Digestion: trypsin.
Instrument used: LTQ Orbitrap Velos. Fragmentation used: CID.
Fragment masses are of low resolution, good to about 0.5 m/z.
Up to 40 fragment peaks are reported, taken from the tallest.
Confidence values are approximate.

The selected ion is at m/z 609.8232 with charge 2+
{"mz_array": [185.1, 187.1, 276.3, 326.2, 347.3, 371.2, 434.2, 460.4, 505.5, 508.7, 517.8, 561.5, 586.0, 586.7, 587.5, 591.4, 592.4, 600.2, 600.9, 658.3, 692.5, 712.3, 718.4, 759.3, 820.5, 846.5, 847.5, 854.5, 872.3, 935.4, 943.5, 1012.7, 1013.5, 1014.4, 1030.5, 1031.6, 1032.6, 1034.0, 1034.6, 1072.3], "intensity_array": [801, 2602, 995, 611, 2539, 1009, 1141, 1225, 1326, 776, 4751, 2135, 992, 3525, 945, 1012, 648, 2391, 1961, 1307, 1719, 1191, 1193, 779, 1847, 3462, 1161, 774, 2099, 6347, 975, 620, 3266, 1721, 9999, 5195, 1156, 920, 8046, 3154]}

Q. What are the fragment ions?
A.
1034.6  y9
935.4  y8
517.8  y9^2+
1072.3  b10
347.3  y3
561.5  y5
872.3  b8
600.9  precursor-H2O^2+
820.5  y7
692.5  y6
658.3  b6
460.4  y4
371.2  a4
276.3  y2
943.5  b9
185.1  b2
759.3  b7
508.7  y9-H2O^2+
854.5  b8-H2O

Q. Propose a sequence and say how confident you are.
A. AIVDQMTLAEK (very high, 99%)

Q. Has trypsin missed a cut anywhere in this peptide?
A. None were missed.

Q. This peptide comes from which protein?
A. beta-glucosidase (BN1708_005852, A0A0G4MEI7), residues 59 to 69; the same sequence is also encoded elsewhere (other genes: 6).

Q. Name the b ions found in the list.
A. b2, b6, b7, b8, b9 and b10.